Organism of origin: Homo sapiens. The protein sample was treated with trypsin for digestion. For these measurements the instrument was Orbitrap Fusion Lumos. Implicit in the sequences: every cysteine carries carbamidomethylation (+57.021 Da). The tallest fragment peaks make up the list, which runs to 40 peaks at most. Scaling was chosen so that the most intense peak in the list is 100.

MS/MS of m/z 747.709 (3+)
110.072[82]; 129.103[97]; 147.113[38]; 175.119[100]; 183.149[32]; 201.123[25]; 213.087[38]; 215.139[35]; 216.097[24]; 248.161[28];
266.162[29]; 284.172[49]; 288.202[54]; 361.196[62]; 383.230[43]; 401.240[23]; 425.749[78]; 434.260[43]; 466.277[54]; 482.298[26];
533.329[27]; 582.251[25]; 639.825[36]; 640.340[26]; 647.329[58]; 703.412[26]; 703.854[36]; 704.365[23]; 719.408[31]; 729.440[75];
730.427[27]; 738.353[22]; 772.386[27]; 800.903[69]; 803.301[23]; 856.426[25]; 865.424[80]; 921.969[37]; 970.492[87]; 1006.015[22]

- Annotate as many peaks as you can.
    175.119 y1 +R
  466.277 y4 +PPP
  425.749 y7^2 +ERV
  639.825 y11^2
  703.854 y12^2 +Q
  772.386 y13^2 +H
  800.903 y14^2 +G
  865.424 y15^2 +E
  921.969 y16^2 +L
  970.492 y17^2 +P
  647.329 y17^3
  1006.015 y18^2 +A
  856.426 y15-18^2
  213.087 b2-18
  383.230 int TAPL
  110.072 Imm-H

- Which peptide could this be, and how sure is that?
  {"ETAPLEGHQQQGDERVPPPR": 0.90}